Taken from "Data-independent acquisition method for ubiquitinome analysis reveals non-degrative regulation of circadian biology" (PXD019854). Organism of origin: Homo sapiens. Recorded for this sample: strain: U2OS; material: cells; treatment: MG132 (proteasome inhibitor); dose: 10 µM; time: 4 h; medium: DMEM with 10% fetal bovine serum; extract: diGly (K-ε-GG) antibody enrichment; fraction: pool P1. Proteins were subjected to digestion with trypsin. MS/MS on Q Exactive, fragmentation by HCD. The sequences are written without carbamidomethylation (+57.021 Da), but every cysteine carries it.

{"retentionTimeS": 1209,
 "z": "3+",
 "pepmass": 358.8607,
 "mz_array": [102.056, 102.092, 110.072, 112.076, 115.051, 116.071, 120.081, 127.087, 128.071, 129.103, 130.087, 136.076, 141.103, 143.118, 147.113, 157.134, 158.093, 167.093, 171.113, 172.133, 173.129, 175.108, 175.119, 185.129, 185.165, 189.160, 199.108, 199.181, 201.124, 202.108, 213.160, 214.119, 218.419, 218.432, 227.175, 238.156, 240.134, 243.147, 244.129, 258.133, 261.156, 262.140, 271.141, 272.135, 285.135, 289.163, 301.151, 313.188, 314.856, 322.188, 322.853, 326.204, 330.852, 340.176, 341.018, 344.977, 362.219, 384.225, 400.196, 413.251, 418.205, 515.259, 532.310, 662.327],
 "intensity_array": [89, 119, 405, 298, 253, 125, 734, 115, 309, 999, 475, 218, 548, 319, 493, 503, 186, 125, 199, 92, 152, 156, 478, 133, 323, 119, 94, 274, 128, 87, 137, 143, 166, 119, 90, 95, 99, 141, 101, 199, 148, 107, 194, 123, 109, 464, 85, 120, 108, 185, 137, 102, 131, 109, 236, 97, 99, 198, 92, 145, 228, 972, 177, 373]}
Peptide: VAK[GG]FPENR
Assignment confidence: 0.99
Precursor error: -1.4 ppm
Matched intensity: 32%
From protein: Tyrosine-protein phosphatase non-receptor type 2 (PTPN2, P17706)
Taxon: Homo sapiens
Residues the ladder does not order: V1-A2
Annotation: 175.119 (y1) | 289.163 (y2) | 418.205 (y3) | 515.259 (y4) | 258.133 (y4++) | 662.327 (y5) | 171.113 (b2) | 413.251 (b3) | 158.093 (y1-NH3) | 272.135 (y2-NH3) | 400.196 (y3-H2O) | 143.118 (a2) | 102.056 (Imm-E) | 120.081 (Imm-F)